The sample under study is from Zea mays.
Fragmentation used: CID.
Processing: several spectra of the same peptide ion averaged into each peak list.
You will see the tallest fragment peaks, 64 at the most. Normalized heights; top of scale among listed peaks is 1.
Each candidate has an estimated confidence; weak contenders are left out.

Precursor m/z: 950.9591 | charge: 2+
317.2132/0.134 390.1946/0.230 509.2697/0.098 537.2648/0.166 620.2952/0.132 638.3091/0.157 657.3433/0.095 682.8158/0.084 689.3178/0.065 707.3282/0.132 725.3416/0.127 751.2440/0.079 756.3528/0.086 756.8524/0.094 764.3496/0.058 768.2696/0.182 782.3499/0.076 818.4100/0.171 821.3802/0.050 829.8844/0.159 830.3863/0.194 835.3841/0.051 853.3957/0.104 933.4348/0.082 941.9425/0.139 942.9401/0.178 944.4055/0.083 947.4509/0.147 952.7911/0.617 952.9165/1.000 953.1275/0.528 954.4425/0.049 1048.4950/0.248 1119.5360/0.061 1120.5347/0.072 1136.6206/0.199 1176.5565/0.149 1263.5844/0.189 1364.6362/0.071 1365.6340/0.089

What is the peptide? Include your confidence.
EIFFTSGATEC(cam)NNIAVK, firm, 99%

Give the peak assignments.
317.21 is y3+ | 390.19 is b3+ | 509.27 is a4+ | 537.26 is b4+ | 620.30 is b5-H2O+ | 638.31 is b5+ | 682.82 is y13++ | 707.33 is b6-H2O+ | 725.34 is b6+ | 756.35 is y14++ | 756.85 is y14++ 13C | 764.35 is b7-H2O+ | 818.41 is y7+ | 821.38 is y15-NH3++ | 829.88 is y15++ | 830.39 is y15++ 13C | 835.38 is b8-H2O+ | 853.40 is b8+ | 941.94 is parent-H2O++ | 947.45 is y8+ | 954.44 is b9+ | 1048.50 is y9+ | 1119.54 is y10+ | 1120.53 is y10+ 13C | 1176.56 is y11+ | 1263.58 is y12+ | 1364.64 is y13+ | 1365.63 is y13+ 13C

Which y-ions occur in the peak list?
y3, y7, y8, y9, y10, y11, y12, y13, y14 and y15.

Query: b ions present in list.
b3, b4, b5, b6, b8 and b9.